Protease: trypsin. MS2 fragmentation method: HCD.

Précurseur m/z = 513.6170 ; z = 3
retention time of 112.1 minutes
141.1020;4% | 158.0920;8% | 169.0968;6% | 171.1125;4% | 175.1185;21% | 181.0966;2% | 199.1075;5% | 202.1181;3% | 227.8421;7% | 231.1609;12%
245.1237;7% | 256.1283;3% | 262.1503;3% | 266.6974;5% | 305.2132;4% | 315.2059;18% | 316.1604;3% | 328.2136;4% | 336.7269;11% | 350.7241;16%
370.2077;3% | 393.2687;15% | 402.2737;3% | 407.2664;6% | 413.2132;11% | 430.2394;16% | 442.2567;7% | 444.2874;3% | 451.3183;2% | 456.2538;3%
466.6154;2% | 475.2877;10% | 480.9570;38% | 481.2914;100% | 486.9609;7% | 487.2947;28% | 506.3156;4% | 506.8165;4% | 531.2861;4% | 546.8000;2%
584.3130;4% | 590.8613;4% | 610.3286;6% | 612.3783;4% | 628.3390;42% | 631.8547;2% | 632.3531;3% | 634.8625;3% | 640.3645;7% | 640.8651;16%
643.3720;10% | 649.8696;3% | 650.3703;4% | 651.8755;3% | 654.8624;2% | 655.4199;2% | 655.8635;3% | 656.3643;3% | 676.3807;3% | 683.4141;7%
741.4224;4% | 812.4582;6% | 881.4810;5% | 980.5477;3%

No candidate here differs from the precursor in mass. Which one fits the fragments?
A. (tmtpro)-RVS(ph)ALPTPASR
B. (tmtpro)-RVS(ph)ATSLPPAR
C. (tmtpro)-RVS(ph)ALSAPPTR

(tmtpro)-RVS(ph)ALPTPASR, option A.

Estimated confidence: 0.99
Peaks accounted for: 141.1020 is internal PA-CO, 158.0920 is y1-NH3, 169.0968 is internal PA, 171.1125 is internal PT-CO, 175.1185 is y1, 181.0966 is internal PT-H2O, 199.1075 is internal PT, 231.1609 is b1²⁺, 245.1237 is y2-NH3, 256.1283 is internal PAS, 262.1503 is y2, 305.2132 is intact tag, 315.2059 is b3-H3PO4²⁺, 316.1604 is y3-NH3, 350.7241 is b4-H3PO4²⁺, 407.2664 is b5-H3PO4²⁺, 413.2132 is y4-NH3, 430.2394 is y4, 456.2538 is b5²⁺, 480.9570 is precursor-H3PO4³⁺, 506.3156 is b7-H3PO4²⁺, 506.8165 is b7-H3PO4²⁺+i, 531.2861 is y5, 610.3286 is y6-H2O, 628.3390 is y6, 741.4224 is y7, 812.4582 is y8, 881.4810 is y9-H3PO4, 980.5477 is y10-H3PO4